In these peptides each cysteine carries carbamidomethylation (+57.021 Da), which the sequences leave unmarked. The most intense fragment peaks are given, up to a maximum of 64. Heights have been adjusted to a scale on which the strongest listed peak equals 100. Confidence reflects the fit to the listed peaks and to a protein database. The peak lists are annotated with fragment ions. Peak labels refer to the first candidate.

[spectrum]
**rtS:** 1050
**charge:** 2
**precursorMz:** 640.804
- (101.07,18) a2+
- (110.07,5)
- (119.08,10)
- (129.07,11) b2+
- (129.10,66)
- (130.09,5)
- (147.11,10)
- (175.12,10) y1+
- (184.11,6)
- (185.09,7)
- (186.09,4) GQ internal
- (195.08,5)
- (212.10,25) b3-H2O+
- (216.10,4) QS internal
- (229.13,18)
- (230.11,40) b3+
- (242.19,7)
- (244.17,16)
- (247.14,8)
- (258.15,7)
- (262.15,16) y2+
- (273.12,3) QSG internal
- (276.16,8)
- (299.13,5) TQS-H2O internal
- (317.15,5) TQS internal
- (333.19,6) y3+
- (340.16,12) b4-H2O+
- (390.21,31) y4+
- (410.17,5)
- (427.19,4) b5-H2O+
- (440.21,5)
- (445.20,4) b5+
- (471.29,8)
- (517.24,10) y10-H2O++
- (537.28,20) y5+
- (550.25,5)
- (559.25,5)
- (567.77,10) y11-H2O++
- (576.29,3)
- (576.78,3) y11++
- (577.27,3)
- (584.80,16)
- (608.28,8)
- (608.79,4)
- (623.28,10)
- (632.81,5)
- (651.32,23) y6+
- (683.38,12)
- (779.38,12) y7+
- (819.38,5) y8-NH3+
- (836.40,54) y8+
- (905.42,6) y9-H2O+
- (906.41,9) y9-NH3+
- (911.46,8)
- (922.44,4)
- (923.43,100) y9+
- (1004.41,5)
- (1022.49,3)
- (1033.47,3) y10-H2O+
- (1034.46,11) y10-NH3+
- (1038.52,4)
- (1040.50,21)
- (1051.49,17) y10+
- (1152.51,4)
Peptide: GATQSGQNFGASR (prob. 0.99)
Modified residues: none
Bonds covered: 11 of 12
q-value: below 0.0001
Observed mass: 1279.593 Da
Apparently also in the isolation window: IKENNPDLNPK [z=2] - y1+ = 147.11, b2+ = 242.19, y2+ = 244.17, y4+ = 471.29, y6+ = 683.38, y8+ = 911.46, b9+ = 1038.52, y9+ = 1040.50

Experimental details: Derived from Nasonia vitripennis. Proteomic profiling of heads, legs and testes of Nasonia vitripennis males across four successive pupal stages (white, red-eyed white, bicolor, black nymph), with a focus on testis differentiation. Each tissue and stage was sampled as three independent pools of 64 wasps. Digestion enzyme: trypsin. Recorded on Q Exactive HF.